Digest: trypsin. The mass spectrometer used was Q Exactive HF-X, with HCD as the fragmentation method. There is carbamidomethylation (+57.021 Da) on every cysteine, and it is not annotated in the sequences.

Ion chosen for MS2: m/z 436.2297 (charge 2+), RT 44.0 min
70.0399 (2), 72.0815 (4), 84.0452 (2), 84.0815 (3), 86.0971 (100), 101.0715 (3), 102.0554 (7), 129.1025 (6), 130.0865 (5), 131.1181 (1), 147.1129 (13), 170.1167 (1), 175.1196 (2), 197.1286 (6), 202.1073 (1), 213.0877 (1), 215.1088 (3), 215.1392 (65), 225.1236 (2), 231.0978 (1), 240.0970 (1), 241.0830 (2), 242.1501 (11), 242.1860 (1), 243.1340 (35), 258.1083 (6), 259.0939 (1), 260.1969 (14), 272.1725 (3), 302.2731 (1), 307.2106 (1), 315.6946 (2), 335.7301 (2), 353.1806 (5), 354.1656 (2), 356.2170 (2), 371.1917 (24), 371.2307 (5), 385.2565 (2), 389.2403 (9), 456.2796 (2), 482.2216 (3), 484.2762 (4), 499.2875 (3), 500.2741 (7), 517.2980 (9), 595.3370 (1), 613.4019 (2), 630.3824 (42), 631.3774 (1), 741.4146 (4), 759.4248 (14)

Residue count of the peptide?
Its length is 7 residues.

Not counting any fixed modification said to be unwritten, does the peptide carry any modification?
Modifications to report: none.

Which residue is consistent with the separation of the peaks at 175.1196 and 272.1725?
A difference of 97.0529 is observed; it matches proline (P), residue mass 97.0528.

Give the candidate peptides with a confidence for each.
EEIDLPR [0.95]

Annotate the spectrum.
y1 (175.1196); y2 (272.1725); y3 (385.2565); b2 (259.0939); b2-H2O (241.0830); b3-H2O (354.1656); a1 (102.0554); a2 (231.0978); imm E-H2O (84.0452); imm L/I (86.0971)

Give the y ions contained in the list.
y1, y2 and y3.